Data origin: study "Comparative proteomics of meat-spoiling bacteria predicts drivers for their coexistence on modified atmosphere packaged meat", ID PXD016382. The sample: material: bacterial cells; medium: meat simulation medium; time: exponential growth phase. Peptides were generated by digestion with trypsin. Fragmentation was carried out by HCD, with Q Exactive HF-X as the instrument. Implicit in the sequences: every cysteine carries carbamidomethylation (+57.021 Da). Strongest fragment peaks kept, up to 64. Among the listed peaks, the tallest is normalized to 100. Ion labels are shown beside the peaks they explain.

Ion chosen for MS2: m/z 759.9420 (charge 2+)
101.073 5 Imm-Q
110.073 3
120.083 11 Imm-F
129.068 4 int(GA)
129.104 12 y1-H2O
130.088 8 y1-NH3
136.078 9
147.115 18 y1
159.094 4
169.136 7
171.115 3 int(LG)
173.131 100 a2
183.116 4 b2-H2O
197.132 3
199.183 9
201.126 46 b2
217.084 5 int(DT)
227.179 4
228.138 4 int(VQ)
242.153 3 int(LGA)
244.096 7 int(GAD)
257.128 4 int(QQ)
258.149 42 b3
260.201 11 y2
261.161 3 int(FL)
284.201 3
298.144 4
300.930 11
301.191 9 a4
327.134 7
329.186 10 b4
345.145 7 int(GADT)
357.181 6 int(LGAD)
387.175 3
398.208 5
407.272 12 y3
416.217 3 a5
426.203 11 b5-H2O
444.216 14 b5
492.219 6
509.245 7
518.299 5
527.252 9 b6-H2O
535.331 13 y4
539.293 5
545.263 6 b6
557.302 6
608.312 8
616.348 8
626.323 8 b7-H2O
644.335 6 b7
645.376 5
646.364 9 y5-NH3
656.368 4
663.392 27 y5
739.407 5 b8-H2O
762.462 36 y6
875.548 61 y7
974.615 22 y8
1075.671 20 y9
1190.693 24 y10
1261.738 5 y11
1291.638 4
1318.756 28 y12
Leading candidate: SLGADTVLVQQFLK - almost certain
Calculated mass: 1517.8453 Da | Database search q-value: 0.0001 | Protein's organism: Brochothrix thermosphacta | Order taken from the database: S1-L2